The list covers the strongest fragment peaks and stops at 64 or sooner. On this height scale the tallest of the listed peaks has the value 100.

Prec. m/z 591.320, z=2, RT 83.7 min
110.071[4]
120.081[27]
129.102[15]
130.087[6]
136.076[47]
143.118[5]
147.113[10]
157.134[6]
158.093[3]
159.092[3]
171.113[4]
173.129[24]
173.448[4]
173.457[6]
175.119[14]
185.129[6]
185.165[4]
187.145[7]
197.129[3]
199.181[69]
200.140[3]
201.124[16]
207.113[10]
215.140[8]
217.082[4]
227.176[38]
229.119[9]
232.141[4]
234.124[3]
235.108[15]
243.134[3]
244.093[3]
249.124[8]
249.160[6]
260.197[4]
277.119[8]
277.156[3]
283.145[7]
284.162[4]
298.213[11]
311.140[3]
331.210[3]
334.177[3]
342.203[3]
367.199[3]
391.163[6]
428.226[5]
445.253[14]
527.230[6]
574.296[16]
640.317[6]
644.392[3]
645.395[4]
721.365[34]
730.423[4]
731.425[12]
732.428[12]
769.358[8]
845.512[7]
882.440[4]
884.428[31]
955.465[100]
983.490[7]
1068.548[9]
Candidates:
  IIAYFENVGR, 99%
Modified residues: none
Chemical formula: C55H84N14O15
Explained intensity: 67%
Bonds covered: 9 of 9
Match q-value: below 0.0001
Precursor neutral mass: 1180.625 Da
Fragment ions:
  120.081 imm F
  136.076 imm Y
  157.134 int(IA-CO)
  158.093 y1-NH3
  175.119 y1
  185.129 int(IA)
  199.181 a2
  207.113 int(AY-CO)
  227.176 b2
  232.141 y2
  235.108 int(AY)
  244.093 int(EN)
  249.124 int(FE-CO)
  277.119 int(FE)
  283.145 int(YF-CO)
  298.213 b3
  311.140 int(YF)
  331.210 y3
  391.163 int(FEN)
  428.226 y4-NH3
  445.253 y4
  574.296 y5
  721.365 y6
  884.428 y7
  955.465 y8
  1068.548 y9

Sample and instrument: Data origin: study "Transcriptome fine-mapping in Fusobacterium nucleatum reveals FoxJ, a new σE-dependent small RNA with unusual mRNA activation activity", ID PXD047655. Derived from Fusobacterium nucleatum subsp. nucleatum ATCC 23726. Sample details: strain: ATCC 23726; material: cells; genome: NZ_CP028109.1. Enzymatic digestion was performed using trypsin. Setup: Orbitrap Fusion, HCD.